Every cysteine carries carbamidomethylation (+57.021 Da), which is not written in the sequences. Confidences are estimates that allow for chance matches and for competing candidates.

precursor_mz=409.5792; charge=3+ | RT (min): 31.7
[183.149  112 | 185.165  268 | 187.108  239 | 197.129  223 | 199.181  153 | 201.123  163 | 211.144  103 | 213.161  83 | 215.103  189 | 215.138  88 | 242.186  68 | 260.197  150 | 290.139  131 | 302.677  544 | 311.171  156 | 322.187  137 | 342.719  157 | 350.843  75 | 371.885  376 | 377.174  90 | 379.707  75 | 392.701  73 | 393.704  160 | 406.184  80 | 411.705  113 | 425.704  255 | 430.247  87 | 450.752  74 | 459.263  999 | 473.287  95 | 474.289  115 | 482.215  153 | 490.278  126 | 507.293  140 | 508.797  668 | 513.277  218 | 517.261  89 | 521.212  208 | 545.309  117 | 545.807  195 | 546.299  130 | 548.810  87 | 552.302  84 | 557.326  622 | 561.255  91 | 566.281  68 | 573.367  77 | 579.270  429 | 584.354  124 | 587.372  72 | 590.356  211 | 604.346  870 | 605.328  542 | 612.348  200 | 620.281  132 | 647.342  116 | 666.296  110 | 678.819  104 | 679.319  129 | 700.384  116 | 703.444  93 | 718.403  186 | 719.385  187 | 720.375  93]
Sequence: LPVSLSEGRLR
Reliability: probable, 90%
Modifications: none
Backbone bonds with an ion: 3 of 10
Source protein: IgGFc-binding protein (FCGBP, Q9Y6R7)
Species: Homo sapiens
Neutral mass: 1225.716 Da
Residues the ladder does not order: S4-R11
Explained peaks:
| m/z | ion |
|---|---|
| 183.149 | a2 |
| 211.144 | b2 |
| 371.885 | y10^3+ |
| 450.752 | y8-17^2+ |
| 459.263 | y8^2+ |
| 508.797 | y9^2+ |
| 548.810 | y10-17^2+ |
| 557.326 | y10^2+ |
| 612.348 | y5-18 |
| 700.384 | y6-17 |

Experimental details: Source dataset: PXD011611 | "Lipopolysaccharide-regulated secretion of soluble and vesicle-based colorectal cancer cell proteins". Species sampled: Homo sapiens. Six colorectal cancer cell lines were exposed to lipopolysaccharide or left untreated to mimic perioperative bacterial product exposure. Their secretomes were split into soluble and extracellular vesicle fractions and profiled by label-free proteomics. Experimental condition: health: colorectal cancer. The digest was prepared with trypsin. The instrument was Q Exactive, and the fragmentation method was HCD.